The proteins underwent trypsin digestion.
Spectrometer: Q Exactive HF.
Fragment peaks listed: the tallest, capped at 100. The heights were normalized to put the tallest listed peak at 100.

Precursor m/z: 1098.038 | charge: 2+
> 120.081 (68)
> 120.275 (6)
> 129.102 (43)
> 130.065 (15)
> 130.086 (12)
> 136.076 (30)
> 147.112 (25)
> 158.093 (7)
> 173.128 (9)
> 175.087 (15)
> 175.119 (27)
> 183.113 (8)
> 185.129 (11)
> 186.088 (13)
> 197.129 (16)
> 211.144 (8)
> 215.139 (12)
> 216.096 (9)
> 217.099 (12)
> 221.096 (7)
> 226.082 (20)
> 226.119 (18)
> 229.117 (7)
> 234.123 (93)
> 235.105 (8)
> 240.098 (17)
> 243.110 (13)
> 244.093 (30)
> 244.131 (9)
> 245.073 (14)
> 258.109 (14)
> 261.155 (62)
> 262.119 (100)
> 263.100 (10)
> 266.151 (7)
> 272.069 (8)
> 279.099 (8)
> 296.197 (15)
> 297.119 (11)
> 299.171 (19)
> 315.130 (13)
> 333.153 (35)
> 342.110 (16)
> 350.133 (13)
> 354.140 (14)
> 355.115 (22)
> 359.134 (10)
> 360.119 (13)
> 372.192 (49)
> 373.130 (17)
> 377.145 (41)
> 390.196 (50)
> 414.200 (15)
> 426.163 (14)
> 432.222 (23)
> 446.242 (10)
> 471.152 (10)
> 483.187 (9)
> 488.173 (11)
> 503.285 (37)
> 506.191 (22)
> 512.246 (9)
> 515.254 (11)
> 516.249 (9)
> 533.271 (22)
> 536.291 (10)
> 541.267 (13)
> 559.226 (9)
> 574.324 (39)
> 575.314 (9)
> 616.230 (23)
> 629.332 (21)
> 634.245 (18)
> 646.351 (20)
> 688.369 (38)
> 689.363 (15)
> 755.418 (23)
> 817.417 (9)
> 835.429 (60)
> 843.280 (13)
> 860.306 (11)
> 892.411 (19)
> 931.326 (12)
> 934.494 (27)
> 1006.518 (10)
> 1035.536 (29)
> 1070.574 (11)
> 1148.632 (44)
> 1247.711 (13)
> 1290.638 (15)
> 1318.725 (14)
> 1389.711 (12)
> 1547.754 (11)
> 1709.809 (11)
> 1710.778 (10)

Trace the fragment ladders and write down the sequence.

Precursor: m/z 1098.038; charge: 2+; neutral mass: 2194.061 Da.

y fragments, read from the C-terminus, starting with one water and one proton (19.018):
y1 147.112: +128.094 = K
y2 261.155: +114.043 = N
y3 390.196: +129.041 = E
y4 503.285: +113.089 = L/I
y5 574.324: +71.039 = A
y6 688.369: +114.045 = N
y7 835.429: +147.060 = F
y8 934.494: +99.065 = V
y9 1035.536: +101.042 = T
y10 1148.632: +113.096 = L/I
y11 1247.711: +99.079 = V
Intact peptide (MH+) less the final y ion: 947.36 = a stretch that the mass alone does not identify

We read the b series from the N-terminus, starting from a proton (1.007):
b2 262.119: +261.112 = possibly F + N
b3 377.145: +115.026 = D
b4 506.191: +129.046 = E
b5 634.245: +128.054 = Q

Between the cleavages of b 634.245 and y 1247.711, by the precursor mass: 314.12 = possibly Q + W

Combined: [261.112]DEQ[314.12]VLTVFNALENK. These steps give only the mass of each gap. I and L are not distinguished.

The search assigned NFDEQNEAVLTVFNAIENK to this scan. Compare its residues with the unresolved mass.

- NF: calculated 261.111, observed 261.112
- NEA: calculated 314.123, observed 314.12
Its calculated mass is 2194.054 Da, and the precursor gives 2194.061.

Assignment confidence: 99%
Annotated peaks: imm F at 120.08, y1-H2O at 129.10, y1-NH3 at 130.09, y1 at 147.11, NA-CO internal at 158.09, AI internal at 185.13, NA internal at 186.09, LT-H2O internal at 197.13, LT internal at 215.14, NE-CO internal at 216.10, NE-H2O internal at 226.08, a2 at 234.12, FD-CO internal at 235.11, EQ-H2O internal at 240.10, QN internal at 243.11, NE internal at 244.09, y2-NH3 at 244.13, EQ internal at 258.11, y2 at 261.16, b2 at 262.12, FD internal at 263.10, NEA-H2O internal at 297.12, NAI internal at 299.17, NEA internal at 315.13, FNA internal at 333.15, b3-H2O at 359.13, b3-NH3 at 360.12, y3-H2O at 372.19, b3 at 377.15, y3 at 390.20, NEAV internal at 414.20, VFNA internal at 432.22, FNAI internal at 446.24, b4-H2O at 488.17, y4 at 503.29, b4 at 506.19, y5 at 574.32, b5-H2O at 616.23, b5 at 634.25, y6 at 688.37, y7-H2O at 817.42, y7 at 835.43, b7-NH3 at 860.31, b8-NH3 at 931.33, y8 at 934.49, y9 at 1035.54, y10 at 1148.63, y11 at 1247.71, y12 at 1318.73